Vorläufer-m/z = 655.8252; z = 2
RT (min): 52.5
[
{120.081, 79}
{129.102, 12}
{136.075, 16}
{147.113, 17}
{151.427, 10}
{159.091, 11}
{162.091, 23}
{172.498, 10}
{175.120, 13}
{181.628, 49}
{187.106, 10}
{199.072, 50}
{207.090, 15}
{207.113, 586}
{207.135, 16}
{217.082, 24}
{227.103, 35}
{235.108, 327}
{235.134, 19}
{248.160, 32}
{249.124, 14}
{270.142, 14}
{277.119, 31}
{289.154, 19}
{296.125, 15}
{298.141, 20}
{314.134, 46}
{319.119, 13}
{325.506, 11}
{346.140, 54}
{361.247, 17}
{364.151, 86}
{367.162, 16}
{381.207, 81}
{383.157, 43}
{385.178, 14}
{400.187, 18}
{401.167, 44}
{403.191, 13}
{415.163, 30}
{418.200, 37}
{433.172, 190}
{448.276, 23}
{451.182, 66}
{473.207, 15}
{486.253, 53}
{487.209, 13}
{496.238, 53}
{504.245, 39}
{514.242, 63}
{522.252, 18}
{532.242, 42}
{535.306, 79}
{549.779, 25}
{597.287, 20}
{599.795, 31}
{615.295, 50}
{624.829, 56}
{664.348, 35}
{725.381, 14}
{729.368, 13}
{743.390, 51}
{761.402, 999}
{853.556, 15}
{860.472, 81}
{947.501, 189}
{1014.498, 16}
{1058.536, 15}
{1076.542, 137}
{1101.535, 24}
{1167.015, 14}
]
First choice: SFESVPESSITK
Confidence in the match: 0.99
Other contenders: n/a
Modifications: none
Monoisotopic mass: 1309.6402 Da
Mass error: -3.3 ppm
Share of listed intensity explained: 79%
Backbone bonds with an ion: 10 of 11
Observed mass: 1309.636 Da
Assigned peaks: 761.402 (y7) | 207.113 (a2) | 235.108 (b2) | 433.172 (b4-H2O) | 947.501 (y9) | 1076.542 (y10) | 364.151 (b3) | 381.207 (y7 2+) | 860.472 (y8) | 535.306 (y5) | 120.081 (F immonium) | 451.182 (b4) | 346.140 (b3-H2O) | 743.390 (y7-H2O) | 199.072 (internal-ES-H2O) | 615.295 (internal-PESSIT) | 314.134 (internal-PES) | 401.167 (internal-PESS) | 532.242 (b5-H2O) | 227.103 (internal-PE) | 664.348 (y6) | 248.160 (y2) | 277.119 (internal-FE) | 217.082 (internal-ES) | 448.276 (y4) | 147.113 (y1) | 361.247 (y3) | 1058.536 (y10-H2O) | 296.125 (internal-PES-H2O) | 249.124 (internal-FE-CO) | 129.102 (y1-H2O) | 187.106 (internal-SV)

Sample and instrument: Biological source: Arabidopsis thaliana. Sample details: genotype: DCS1 overexpression (YFP tag); treatment: immunoprecipitation bait DCS1 (YFP tag). Proteins were digested with trypsin. Tandem mass spectra were obtained on Orbitrap Fusion by means of HCD fragmentation.